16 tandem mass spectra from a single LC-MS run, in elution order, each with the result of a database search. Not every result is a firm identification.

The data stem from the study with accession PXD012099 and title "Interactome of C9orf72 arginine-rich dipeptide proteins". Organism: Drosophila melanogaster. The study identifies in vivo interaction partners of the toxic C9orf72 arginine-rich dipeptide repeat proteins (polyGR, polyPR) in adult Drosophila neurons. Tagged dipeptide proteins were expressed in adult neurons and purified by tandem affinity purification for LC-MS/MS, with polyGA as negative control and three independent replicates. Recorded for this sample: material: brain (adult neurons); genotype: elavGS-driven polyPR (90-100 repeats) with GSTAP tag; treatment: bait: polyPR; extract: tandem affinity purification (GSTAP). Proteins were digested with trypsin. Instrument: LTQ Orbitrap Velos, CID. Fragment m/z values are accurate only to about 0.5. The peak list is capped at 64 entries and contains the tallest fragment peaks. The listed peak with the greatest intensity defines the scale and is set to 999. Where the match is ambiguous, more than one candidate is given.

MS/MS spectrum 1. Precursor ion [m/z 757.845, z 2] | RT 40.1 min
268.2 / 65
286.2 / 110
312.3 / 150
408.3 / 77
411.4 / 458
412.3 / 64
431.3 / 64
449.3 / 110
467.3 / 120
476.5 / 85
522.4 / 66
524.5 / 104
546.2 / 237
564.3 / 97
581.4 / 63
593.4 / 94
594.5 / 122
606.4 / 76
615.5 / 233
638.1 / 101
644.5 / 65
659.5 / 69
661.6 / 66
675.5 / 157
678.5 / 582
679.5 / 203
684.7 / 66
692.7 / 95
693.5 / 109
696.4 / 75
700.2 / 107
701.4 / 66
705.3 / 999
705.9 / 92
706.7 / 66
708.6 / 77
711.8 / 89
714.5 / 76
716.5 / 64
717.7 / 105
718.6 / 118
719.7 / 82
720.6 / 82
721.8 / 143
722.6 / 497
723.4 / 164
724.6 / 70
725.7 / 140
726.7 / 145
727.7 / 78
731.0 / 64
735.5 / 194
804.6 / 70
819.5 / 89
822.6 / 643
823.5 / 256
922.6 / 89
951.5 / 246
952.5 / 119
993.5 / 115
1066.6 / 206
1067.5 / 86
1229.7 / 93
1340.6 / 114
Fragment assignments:
y2 +HR	312.3
y3 +V	411.4
y4 +I	524.5
y5 +G	581.4
y6 +P	678.5
y7 +G	735.5
y8 +S	822.6
y9 +E	951.5
y9^2+	476.5
y10 +D	1066.6
y11 +Y	1229.7
y11^2+	615.5
b2 +(fo)-QE	286.2
b3 +Y	449.3
b4 +D	564.3
b12	1340.6
y6-NH3	661.6
y8-H2O	804.6
y11-H2O^2+	606.4
b2-H2O	268.2
b3-H2O	431.3
b4-H2O	546.2
y3 isotope	412.3
y6 isotope	679.5
y8 isotope	823.5
y9 isotope	952.5
y10 isotope	1067.5
Best candidate: (fo)-QEYDESGPGIVHR (0.85) or other (0.15)
Molecular formula: C64H95N19O24
Calculated monoisotopic mass: 1513.6797 Da
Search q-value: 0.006
Precursor neutral mass: 1513.675 Da

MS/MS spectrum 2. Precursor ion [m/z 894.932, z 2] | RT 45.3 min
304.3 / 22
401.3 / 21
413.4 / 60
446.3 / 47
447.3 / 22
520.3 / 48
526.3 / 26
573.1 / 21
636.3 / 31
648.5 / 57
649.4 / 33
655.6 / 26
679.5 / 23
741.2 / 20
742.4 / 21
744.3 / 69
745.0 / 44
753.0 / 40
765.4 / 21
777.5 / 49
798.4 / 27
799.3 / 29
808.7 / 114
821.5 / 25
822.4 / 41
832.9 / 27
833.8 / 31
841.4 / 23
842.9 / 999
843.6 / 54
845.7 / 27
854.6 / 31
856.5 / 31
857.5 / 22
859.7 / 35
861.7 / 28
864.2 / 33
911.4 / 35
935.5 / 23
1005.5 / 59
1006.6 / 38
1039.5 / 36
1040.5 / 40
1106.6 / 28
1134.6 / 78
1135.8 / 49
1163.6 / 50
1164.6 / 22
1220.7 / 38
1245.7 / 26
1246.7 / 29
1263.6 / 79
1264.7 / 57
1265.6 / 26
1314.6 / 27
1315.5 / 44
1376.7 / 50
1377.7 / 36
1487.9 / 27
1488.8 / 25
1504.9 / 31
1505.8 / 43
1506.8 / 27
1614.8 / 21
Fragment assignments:
y2 +ER	304.3
y4 +SE	520.3
y5 +K	648.5
y6 +E	777.5
y8 +DL	1005.5
y9 +E	1134.6
y10 +E	1263.6
y11 +I	1376.7
y12 +Q	1504.9
y12^2+	753.0
b3 +(cam)-VQQ	413.4
b4 +I	526.3
b5 +E	655.6
y10-H2O	1245.7
y8 isotope	1006.6
y10 isotope	1264.7
y11 isotope	1377.7
Best candidate: (cam)-VQQIEEDLEKSEER (0.70) or other (0.30)
Precursor neutral mass: 1787.849 Da

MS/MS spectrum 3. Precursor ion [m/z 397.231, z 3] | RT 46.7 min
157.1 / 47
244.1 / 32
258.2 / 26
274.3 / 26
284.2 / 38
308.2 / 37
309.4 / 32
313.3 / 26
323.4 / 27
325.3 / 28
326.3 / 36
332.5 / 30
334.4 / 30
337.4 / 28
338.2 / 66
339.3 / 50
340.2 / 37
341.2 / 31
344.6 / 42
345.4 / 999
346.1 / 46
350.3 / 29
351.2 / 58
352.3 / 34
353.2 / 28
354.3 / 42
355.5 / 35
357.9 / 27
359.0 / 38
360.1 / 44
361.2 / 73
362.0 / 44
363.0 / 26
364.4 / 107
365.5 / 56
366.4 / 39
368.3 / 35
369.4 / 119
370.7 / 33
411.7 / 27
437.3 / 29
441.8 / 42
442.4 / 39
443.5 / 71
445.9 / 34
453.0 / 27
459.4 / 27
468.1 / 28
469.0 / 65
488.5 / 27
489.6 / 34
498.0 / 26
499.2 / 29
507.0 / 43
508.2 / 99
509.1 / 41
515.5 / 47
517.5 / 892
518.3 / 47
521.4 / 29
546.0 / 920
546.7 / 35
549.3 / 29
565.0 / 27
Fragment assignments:
y3 +IGR	345.4
y5 +GL	515.5
y9^2+	517.5
y10^2+ +G	546.0
y10^3+	364.4
b4	368.3
b10^2+	508.2
Best candidate: VGPNLH(cam)GLIGR (0.70) or other (0.30)
Precursor neutral mass: 1188.671 Da

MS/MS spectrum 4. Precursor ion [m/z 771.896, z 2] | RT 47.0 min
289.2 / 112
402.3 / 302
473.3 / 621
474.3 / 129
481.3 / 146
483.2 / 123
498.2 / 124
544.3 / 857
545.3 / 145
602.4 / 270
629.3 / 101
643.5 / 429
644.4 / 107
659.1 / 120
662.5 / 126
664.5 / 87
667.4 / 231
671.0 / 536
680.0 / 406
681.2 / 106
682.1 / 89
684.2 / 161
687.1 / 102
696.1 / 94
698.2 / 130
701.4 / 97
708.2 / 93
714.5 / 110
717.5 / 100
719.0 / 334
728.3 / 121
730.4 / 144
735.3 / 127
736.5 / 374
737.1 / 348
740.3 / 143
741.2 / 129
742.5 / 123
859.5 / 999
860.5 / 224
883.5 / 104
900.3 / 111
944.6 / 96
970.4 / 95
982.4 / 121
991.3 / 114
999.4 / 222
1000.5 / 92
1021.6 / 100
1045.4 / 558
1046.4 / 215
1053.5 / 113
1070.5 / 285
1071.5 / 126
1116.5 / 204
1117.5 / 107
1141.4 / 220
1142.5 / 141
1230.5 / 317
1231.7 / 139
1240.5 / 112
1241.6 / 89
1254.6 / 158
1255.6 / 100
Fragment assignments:
y2 +NR	289.2
y3 +L	402.3
y4 +A	473.3
y5 +A	544.3
y6 +V	643.5
y8 +SE	859.5
y9 +E(cam)	1045.4
y10 +A	1116.5
y11 +N	1230.5
y12^2+ +Q	680.0
y13^2+ +L	736.5
b5	498.2
b6 +E(cam)	684.2
b8 +SE	900.3
b9 +V	999.4
b10 +A	1070.5
b11 +A	1141.4
b12 +L	1254.6
b9-NH3	982.4
b10-NH3	1053.5
y4 isotope	474.3
y5 isotope	545.3
y6 isotope	644.4
y8 isotope	860.5
b9 isotope	1000.5
y9 isotope	1046.4
b10 isotope	1071.5
y10 isotope	1117.5
b11 isotope	1142.5
y11 isotope	1231.7
b12 isotope	1255.6
Best candidate: ALQNAE(cam)SEVAALNR (0.90)
Molecular formula: C63H107N21O24
Calculated monoisotopic mass: 1541.7798 Da
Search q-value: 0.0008
Precursor neutral mass: 1541.777 Da

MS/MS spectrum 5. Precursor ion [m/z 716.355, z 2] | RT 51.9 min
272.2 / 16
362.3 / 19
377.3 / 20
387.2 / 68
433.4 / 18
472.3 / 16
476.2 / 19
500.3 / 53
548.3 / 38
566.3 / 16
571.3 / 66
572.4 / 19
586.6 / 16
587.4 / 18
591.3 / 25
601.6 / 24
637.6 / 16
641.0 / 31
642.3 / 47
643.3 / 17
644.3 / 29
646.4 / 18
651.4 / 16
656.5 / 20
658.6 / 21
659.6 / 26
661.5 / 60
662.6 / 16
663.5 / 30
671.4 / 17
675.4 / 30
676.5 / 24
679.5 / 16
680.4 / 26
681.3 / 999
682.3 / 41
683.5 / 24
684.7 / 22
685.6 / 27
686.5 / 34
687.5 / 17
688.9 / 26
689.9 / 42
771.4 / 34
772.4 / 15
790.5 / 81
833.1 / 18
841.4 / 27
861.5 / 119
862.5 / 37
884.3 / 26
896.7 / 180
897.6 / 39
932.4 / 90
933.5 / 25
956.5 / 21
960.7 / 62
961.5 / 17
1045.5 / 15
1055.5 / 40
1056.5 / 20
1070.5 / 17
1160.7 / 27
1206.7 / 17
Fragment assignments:
y3 +SQK	362.3
y5 +DA	548.3
y6 +L	661.5
y7 +E	790.5
y8 +A	861.5
y9 +A	932.4
y11 +DL	1160.7
b3 +(cam)-VDD	387.2
b4 +L	500.3
b5 +A	571.3
b6 +A	642.3
b7 +E	771.4
b8 +L	884.3
y6-NH3	644.3
b5 isotope	572.4
y6 isotope	662.6
y8 isotope	862.5
y9 isotope	933.5
Best candidate: (cam)-VDDLAAELDASQK (0.35) or other (0.65)
Precursor neutral mass: 1430.695 Da

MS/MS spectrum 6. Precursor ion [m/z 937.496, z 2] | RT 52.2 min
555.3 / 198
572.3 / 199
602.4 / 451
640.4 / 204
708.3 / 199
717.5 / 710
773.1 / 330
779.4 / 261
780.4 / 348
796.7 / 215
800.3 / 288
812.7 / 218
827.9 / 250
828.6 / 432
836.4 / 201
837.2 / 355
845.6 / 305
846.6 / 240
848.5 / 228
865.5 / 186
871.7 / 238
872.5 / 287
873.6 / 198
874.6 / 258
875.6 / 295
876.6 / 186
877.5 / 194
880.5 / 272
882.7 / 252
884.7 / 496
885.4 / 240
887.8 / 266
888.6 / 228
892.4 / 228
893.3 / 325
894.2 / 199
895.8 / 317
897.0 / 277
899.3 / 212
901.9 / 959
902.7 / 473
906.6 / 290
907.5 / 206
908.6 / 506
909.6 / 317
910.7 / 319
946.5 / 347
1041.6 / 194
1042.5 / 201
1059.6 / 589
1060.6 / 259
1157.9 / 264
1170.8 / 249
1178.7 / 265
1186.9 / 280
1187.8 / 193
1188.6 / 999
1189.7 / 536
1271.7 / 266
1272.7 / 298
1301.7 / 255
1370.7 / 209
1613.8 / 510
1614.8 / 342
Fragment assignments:
y5	602.4
y6 +D	717.5
y7 +K	845.6
y8 +T	946.5
y9 +L	1059.6
y10 +E	1188.6
y11 +I	1301.7
y12^2+ +N	708.3
y13^2+ +E	773.1
y14^2+ +Q	837.2
y15^2+ +S	880.5
b5	572.3
b11	1271.7
b12 +V	1370.7
b14 +QD	1613.8
y9-H2O	1041.6
b5-NH3	555.3
y9 isotope	1060.6
y10 isotope	1189.7
b14 isotope	1614.8
Best candidate: LSQENIELTKDVQDLK selected as M+1 (0.99)
Molecular formula: C80H137N21O30
Calculated monoisotopic mass: 1871.9840 Da
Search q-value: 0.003
Precursor neutral mass: 1872.977 Da (M+1 peak)

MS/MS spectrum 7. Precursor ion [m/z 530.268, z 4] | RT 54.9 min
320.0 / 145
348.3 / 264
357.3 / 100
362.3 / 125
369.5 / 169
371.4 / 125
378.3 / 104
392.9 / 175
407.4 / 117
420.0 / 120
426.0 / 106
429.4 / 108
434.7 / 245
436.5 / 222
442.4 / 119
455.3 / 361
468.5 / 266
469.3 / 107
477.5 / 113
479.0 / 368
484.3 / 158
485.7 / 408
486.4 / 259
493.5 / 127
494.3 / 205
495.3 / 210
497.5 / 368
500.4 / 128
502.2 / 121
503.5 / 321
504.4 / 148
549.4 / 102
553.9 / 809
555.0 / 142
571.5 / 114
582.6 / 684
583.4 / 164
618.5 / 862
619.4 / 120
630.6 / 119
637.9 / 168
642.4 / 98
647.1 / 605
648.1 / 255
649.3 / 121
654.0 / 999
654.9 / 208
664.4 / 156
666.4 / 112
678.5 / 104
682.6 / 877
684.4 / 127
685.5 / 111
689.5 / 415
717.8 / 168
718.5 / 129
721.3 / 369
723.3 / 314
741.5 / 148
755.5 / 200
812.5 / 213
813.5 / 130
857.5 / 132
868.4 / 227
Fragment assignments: no assignments
Best candidate: unknown
Precursor neutral mass: 2117.043 Da

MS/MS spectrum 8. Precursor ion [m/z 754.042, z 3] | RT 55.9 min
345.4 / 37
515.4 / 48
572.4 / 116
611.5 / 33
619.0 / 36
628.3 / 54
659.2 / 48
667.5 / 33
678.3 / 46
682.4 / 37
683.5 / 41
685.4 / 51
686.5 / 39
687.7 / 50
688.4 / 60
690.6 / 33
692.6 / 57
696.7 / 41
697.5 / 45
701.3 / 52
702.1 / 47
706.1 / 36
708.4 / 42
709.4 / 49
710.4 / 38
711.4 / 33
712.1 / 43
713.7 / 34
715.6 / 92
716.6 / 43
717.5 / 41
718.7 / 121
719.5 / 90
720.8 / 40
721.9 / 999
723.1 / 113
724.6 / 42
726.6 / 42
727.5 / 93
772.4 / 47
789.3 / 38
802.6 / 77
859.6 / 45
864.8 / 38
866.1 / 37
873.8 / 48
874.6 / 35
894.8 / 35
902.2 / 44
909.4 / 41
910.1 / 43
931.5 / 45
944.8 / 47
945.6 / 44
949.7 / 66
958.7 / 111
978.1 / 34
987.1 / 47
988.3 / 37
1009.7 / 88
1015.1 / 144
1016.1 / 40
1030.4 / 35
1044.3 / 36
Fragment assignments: no assignments
Best candidate: unidentified
Precursor neutral mass: 2259.104 Da

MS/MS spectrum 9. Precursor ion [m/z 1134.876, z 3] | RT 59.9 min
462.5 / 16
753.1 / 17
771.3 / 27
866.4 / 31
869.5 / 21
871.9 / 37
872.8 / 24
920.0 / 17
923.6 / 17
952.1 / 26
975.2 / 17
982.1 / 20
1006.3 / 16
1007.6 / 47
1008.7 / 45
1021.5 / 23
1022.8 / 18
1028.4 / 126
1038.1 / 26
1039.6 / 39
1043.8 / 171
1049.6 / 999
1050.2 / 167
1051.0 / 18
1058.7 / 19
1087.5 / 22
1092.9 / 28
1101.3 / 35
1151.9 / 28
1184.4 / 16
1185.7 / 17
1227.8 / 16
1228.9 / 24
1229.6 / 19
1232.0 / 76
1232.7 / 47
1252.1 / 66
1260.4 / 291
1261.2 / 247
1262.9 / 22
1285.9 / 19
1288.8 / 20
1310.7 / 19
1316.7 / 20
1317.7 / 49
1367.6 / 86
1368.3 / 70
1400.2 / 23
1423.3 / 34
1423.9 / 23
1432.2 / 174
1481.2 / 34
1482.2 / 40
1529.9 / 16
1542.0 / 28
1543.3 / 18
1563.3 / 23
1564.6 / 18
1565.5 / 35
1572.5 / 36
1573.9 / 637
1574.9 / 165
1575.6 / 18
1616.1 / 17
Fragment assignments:
y9	1039.6
y20^2+	1101.3
y23^2+ +GC(cam)T	1260.4
y24^2+ +L	1316.7
y25^2+ +T	1367.6
y27^2+ +VE	1481.2
y29^3+ +PS	1049.6
b7	771.3
y9-H2O	1021.5
b19-H2O^2+	1038.1
Best candidate: (cam)-SLPSVETLGC(cam)TSVIC(cam)SDKTGTLTTNQM(ox)SVSR (0.30) or other (0.70)
Precursor neutral mass: 3401.606 Da

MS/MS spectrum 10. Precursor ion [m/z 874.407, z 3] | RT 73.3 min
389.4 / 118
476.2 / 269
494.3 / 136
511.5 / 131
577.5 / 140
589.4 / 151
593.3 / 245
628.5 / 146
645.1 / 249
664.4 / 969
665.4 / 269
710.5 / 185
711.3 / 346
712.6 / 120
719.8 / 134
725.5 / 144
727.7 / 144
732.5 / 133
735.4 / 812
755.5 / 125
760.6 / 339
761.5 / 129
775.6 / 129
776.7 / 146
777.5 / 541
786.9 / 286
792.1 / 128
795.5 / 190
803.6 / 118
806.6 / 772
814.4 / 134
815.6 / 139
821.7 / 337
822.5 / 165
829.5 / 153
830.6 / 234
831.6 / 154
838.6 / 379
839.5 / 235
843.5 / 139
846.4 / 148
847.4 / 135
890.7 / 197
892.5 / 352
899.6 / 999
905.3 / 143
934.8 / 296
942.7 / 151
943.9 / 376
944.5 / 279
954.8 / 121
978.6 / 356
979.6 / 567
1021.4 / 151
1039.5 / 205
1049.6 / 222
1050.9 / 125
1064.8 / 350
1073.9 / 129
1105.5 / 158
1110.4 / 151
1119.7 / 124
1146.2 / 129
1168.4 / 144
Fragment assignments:
y5	577.5
y7 +AS	735.4
y8 +A	806.6
y10 +TA	978.6
y11 +A	1049.6
y14^2+ +QEM(ox)	727.7
y15^2+ +E	792.1
y20^2+	1064.8
y21^2+ +Y	1146.2
b3 +(cam)-LC(cam)Y	494.3
b4 +V	593.3
b6 +AL	777.5
b7 +D	892.5
b8 +F	1039.5
b12^2+	786.9
b16^2+	943.9
b15-H2O^2+	899.6
y3 or b6^2+	389.4
y4 or b3-H2O	476.2
y6 or b5	664.4
y18^2+ or b17^2+	979.6
Best candidate: (cam)-LC(cam)YVALDFEQEM(ox)ATAAASTSLEK (0.85) or other (0.15)
Molecular formula: C112H177N27O41S2
Calculated monoisotopic mass: 2620.2037 Da
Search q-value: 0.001
Precursor neutral mass: 2620.199 Da

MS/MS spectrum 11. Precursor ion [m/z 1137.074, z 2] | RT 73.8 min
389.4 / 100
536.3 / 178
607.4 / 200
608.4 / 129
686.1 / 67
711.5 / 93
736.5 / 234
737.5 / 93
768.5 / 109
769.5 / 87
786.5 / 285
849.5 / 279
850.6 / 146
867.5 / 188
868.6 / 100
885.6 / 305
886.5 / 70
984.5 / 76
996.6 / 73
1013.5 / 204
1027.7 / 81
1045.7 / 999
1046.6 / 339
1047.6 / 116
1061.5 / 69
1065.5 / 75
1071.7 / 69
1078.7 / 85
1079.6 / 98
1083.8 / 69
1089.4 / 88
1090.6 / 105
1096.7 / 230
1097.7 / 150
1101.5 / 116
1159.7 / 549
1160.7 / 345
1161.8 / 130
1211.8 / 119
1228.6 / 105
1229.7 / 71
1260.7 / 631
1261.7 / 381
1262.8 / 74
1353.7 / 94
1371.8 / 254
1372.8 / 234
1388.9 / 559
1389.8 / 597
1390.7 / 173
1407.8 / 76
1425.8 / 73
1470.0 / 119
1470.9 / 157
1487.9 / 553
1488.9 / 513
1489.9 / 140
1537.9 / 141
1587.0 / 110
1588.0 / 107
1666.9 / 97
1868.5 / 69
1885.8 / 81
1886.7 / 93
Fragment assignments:
y4	389.4
y5 +F	536.3
y6 +A	607.4
y7 +E	736.5
y8 +L	849.5
y10 +PV	1045.7
y11 +N	1159.7
y12 +T	1260.7
y13 +Q	1388.9
y14 +V	1487.9
y15 +V	1587.0
y19^2+	1065.5
b7	786.5
b8 +V	885.6
b9 +Q	1013.5
b11 +TN	1228.6
b14 +PVL	1537.9
b15 +E	1666.9
y10-H2O	1027.7
y13-NH3	1371.8
y13-H2O^2+	686.1
y14-NH3	1470.9
b7-H2O	768.5
b8-H2O	867.5
b9-NH3	996.6
b10-H2O	1096.7
b13-NH3	1407.8
y7 isotope	737.5
y8 isotope	850.6
b8-H2O isotope	868.6
b8 isotope	886.5
y10 isotope	1046.6
b10-H2O isotope	1097.7
y11 isotope	1160.7
b11 isotope	1229.7
y12 isotope	1261.7
y13-NH3 isotope	1372.8
y13 isotope	1389.8
y14 isotope	1488.9
y15 isotope	1588.0
Best candidate: GSLED(cam)QVVQTNPVLEAFGNAK (0.45) or GSLE(cam)DQVVQTNPVLEAFGNAK (0.25) or other (0.30)
Precursor neutral mass: 2272.133 Da

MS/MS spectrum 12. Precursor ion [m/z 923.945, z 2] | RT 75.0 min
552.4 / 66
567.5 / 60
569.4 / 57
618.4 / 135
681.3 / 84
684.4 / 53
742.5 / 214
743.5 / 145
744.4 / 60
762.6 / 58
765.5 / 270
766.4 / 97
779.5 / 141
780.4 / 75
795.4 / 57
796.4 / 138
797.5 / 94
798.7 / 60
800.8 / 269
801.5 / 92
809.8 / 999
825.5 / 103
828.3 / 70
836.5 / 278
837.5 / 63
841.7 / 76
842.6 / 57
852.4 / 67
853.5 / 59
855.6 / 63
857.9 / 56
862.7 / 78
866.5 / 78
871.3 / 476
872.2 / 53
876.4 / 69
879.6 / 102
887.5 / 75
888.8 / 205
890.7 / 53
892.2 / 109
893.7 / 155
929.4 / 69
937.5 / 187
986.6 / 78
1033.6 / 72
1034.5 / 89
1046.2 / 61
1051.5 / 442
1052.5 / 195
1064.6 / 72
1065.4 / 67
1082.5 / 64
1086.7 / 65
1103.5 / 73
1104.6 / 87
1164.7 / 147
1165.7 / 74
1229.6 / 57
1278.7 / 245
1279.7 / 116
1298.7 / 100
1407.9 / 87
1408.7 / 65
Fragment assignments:
y5	618.4
y6 +F	765.5
y7 +A	836.5
y8 +T	937.5
y9 +N	1051.5
y10 +L	1164.7
y11 +N	1278.7
y12 +E	1407.9
y14^2+ +PL	809.8
y15^2+ +N	866.5
b5	569.4
b7 +NL	796.4
b10 +NTA	1082.5
b11 +F	1229.6
y9-H2O	1033.6
y9-NH3	1034.5
b5-NH3	552.4
b7-NH3	779.5
b10-H2O	1064.6
y6 isotope	766.4
b7-NH3 isotope	780.4
y7 isotope	837.5
y9 isotope	1052.5
y10 isotope	1165.7
y11 isotope	1279.7
y12 isotope	1408.7
Best candidate: DNPLENLNTAFD(cam)VAEK (0.40) or DNPLENLNTAFDVAE(cam)K (0.30) or other (0.30)
Precursor neutral mass: 1845.875 Da

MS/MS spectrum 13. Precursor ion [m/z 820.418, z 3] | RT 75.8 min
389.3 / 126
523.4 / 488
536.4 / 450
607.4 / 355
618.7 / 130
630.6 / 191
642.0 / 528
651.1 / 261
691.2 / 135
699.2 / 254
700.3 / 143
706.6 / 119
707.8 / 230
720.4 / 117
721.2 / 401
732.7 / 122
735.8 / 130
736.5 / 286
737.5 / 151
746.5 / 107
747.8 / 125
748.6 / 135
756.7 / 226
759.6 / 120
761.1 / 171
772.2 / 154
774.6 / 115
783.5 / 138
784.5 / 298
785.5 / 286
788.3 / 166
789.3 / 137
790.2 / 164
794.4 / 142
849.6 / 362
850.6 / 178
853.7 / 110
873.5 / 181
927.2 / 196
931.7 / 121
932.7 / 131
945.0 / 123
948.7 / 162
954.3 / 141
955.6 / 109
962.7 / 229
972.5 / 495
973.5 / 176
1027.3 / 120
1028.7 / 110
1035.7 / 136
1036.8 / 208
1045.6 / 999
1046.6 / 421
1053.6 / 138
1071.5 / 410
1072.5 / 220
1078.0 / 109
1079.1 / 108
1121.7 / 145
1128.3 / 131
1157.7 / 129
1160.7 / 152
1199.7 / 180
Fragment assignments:
y4	389.3
y5 +F	536.4
y6 +A	607.4
y7 +E	736.5
y8 +L	849.6
y9 +V	948.7
y10 +P	1045.6
y10^2+	523.4
y15^2+	794.4
y19^2+	1036.8
b8	873.5
b9 +V	972.5
b10 +V	1071.5
b11 +Q	1199.7
b12^2+ +T	651.1
b14^2+ +NP	756.7
b17^2+ +VLE	927.2
b18^2+ +A	962.7
b21^2+ +FGN	1121.7
b10-H2O	1053.6
b12-H2O^2+	642.0
y7 isotope	737.5
y8 isotope	850.6
b9 isotope	973.5
y10 isotope	1046.6
b10 isotope	1072.5
Best candidate: (fo)-SKGSLEDQVVQTNPVLEAFGNAK (0.65) or other (0.35)
Precursor neutral mass: 2458.232 Da

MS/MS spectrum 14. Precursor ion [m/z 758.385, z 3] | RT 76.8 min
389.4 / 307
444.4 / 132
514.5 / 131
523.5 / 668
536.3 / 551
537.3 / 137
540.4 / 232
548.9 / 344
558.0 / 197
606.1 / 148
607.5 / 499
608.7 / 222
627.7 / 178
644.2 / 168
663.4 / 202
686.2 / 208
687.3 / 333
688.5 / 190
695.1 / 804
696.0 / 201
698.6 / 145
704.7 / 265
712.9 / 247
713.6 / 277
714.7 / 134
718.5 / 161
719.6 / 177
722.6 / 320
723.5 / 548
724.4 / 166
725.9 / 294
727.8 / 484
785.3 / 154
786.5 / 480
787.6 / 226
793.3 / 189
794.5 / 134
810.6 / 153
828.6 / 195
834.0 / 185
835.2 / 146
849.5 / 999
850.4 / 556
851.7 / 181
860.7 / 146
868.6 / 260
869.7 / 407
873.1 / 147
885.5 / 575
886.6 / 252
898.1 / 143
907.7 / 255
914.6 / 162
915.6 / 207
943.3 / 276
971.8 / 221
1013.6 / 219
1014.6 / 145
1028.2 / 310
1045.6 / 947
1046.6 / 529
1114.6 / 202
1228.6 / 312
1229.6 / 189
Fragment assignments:
y4	389.4
y5 +F	536.3
y6 +A	607.5
y8 +LE	849.5
y10 +PV	1045.6
y10^2+	523.5
y13^2+ +QTN	695.1
y17^2+	915.6
b4	444.4
b6 +DQ	687.3
b7 +V	786.5
b8 +V	885.5
b9 +Q	1013.6
b10 +T	1114.6
b10^2+	558.0
b11 +N	1228.6
b12^2+ +P	663.4
b13^2+ +V	712.9
b15^2+ +LE	834.0
b16^2+ +A	869.7
b17^2+ +F	943.3
y7-H2O	718.5
b10-H2O^2+	548.9
b16-H2O^2+	860.7
y5 isotope	537.3
y6 isotope	608.7
b7 isotope	787.6
y8 isotope	850.4
b8 isotope	886.6
b9 isotope	1014.6
y10 isotope	1046.6
b11 isotope	1229.6
Best candidate: (cam)-GSLEDQVVQTNPVLEAFGNAK (0.50) or GSLE(cam)DQVVQTNPVLEAFGNAK (0.15) or GSLED(cam)QVVQTNPVLEAFGNAK (0.05) or other (0.30)
Precursor neutral mass: 2272.133 Da

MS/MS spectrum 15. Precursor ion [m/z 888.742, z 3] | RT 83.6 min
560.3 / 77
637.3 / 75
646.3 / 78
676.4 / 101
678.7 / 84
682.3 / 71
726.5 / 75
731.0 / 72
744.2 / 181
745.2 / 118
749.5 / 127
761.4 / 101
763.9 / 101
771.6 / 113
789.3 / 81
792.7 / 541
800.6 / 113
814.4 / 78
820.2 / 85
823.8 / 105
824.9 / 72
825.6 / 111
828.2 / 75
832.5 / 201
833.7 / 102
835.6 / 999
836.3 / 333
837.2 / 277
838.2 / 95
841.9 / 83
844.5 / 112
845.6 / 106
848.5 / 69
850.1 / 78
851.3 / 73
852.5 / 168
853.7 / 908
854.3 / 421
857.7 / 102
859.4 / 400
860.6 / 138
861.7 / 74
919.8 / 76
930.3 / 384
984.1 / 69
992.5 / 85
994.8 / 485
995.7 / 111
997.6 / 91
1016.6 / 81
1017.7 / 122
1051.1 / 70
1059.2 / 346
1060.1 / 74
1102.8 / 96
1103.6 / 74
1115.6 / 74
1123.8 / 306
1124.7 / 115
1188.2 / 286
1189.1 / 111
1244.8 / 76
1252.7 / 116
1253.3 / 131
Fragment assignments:
y9	992.5
b9	997.6
b17^2+	930.3
b18^2+ +E	994.8
b19^2+ +E	1059.2
b20^2+ +E	1123.8
b21^2+ +E	1188.2
b22^2+ +E	1252.7
b6-H2O	682.3
Best candidate: (cam)-NQIDTAALIEM(ox)LTGKGEEEEEEAA (0.25) or NQID(cam)TAALIEM(ox)LTGKGEEEEEEAA (0.10) or other (0.65)
Precursor neutral mass: 2663.204 Da

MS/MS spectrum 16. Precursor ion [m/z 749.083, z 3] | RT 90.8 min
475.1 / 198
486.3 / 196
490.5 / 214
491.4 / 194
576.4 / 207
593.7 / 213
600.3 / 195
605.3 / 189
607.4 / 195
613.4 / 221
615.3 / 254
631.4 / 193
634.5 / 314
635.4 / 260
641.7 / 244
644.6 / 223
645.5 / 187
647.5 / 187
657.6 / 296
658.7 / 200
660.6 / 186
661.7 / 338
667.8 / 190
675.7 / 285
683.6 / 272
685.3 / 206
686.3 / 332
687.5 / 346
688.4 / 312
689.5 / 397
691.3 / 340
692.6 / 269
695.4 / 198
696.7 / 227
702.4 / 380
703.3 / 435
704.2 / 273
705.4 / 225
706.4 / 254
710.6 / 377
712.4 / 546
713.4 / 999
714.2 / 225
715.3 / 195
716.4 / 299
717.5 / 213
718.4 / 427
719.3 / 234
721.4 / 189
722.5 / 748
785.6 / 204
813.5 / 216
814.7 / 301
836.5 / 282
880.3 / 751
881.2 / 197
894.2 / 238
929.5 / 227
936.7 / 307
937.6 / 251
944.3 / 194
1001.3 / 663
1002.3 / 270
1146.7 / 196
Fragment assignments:
y6	685.3
y7 +E	814.7
y8 +D	929.5
y12^2+	686.3
y15^2+ +SIT	836.5
y16^2+ +S	880.3
y17^2+ +L	936.7
y18^2+ +E	1001.3
y19^3+ +K	710.6
b4	486.3
b16^2+	894.2
Best candidate: DKELSSITAKLEDEQVVVLK selected as M+1 (0.99)
Molecular formula: C98H170N24O35
Calculated monoisotopic mass: 2243.2260 Da
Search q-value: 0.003
Precursor neutral mass: 2244.227 Da (M+1 peak)